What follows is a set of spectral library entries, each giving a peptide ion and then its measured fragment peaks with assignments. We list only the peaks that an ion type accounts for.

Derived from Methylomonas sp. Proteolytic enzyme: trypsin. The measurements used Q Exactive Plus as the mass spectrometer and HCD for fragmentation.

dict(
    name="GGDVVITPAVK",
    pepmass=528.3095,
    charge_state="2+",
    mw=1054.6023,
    peaks={115.051: (166, "b2"), 129.103: (62, "y1-18"), 130.087: (46, "y1-17"), 141.102: (65, "internal PA-28"), 143.118: (374, "internal AV-28"), 147.113: (94, "y1"), 169.097: (324, "internal PA"), 171.113: (26, "internal AV"), 171.149: (86, "internal VV-28"), 173.056: (42, "internal GD"), 185.165: (60, "internal VI-28"), 187.108: (262, "internal DV-28"), 199.108: (25, "internal TP"), 199.144: (63, "internal VV"), 213.159: (77, "internal VI"), 215.103: (65, "internal DV"), 215.139: (30, "internal IT"), 228.171: (36, "y2-18"), 230.077: (888, "b3"), 246.181: (233, "y2"), 252.134: (26, "internal TPA-18"), 268.165: (262, "internal PAV"), 270.145: (132, "internal TPA"), 301.150: (478, "a4"), 314.208: (35, "internal VIT"), 317.219: (60, "y3"), 329.145: (318, "b4"), 369.216: (92, "internal TPAV"), 383.230: (36, "internal ITPA"), 396.260: (29, "y4-18"), 400.219: (79, "a5"), 414.271: (1000, "y4"), 428.213: (48, "b5"), 497.309: (55, "y5-18"), 515.319: (281, "y5"), 610.391: (60, "y6-18"), 628.403: (381, "y6"), 709.457: (27, "y7-18"), 727.471: (437, "y7"), 826.534: (26, "y8")}
)
Posterior probability: 99%